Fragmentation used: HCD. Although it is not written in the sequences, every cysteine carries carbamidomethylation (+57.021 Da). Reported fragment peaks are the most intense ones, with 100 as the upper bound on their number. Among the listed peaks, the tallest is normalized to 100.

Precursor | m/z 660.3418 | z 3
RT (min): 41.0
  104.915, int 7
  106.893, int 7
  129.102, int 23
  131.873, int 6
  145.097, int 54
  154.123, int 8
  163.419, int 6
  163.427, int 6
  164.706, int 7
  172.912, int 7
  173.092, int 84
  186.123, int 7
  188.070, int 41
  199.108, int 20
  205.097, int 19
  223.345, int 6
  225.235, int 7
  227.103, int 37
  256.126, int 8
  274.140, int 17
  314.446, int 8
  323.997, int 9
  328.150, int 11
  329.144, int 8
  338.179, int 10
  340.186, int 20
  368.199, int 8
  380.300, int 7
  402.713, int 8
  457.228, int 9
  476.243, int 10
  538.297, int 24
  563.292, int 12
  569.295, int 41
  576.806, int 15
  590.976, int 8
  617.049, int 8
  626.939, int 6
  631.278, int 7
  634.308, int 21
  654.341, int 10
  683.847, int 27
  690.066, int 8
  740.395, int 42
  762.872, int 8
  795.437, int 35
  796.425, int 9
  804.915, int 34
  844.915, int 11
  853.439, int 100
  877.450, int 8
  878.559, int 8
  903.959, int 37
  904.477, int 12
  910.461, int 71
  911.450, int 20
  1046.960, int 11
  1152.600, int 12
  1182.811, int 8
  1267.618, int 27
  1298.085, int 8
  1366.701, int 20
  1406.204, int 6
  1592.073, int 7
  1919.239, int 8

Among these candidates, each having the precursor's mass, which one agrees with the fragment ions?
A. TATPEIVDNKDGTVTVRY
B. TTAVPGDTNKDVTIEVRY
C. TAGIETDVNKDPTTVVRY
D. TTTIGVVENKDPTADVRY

A
Counting the matched b and y ions gives 16 for A, 4 for B, 3 for C and 1 for D.

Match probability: 99%
What each peak is:
  338.179 y2
  538.297 y4
  795.437 y7
  910.461 y8
  1152.600 y10
  576.806 y10^2
  1267.618 y11
  634.308 y11^2
  1366.701 y12
  683.847 y12^2
  740.395 y13^2
  804.915 y14^2
  853.439 y15^2
  569.295 y15^3
  903.959 y16^2
  173.092 b2
  274.140 b3
  844.915 y15-17^2
  256.126 b3-18
  762.872 b15-18^2
  145.097 a2
  654.341 parent-18^3
  199.108 int. TP
  227.103 int. PE
  328.150 int. TPE
  329.144 int. VDN
  340.186 int. PEI
  457.228 int. EIVD